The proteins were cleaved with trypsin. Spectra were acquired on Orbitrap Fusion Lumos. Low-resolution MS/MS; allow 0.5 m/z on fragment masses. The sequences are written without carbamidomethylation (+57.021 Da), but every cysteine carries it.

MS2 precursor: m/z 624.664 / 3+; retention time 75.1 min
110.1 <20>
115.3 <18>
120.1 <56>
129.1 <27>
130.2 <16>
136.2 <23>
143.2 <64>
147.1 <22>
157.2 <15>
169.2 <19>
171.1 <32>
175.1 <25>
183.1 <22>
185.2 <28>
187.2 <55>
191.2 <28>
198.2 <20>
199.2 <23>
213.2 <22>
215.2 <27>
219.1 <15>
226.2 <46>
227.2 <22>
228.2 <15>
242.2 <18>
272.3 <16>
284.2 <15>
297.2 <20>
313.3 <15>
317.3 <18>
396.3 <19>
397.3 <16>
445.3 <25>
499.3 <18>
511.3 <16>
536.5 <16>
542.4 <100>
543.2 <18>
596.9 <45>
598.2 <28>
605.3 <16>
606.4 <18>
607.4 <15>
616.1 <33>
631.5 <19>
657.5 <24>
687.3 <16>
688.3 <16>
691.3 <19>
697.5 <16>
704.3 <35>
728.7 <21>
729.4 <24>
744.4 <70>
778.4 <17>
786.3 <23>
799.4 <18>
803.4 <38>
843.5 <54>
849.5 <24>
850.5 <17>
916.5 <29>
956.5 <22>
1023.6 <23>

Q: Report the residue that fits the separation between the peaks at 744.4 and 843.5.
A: Subtraction gives 99.1, which matches the residue mass of valine (V) (99.1).

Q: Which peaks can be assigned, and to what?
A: 147.1 y1; 317.3 y3; 445.3 y4; 542.4 y5; 657.5 y6; 744.4 y7; 843.5 y8; 956.5 y9; 605.3 b5; 704.3 b6; 803.4 b7; 916.5 b8; 778.4 b14²⁺; 129.1 y1-H2O; 687.3 b6-NH3; 543.2 y5 M+1

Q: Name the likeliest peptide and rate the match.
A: LDNDM[+15.9949]VVLLVSDPQAVK
P(correct): 99%
Could also be: none in contention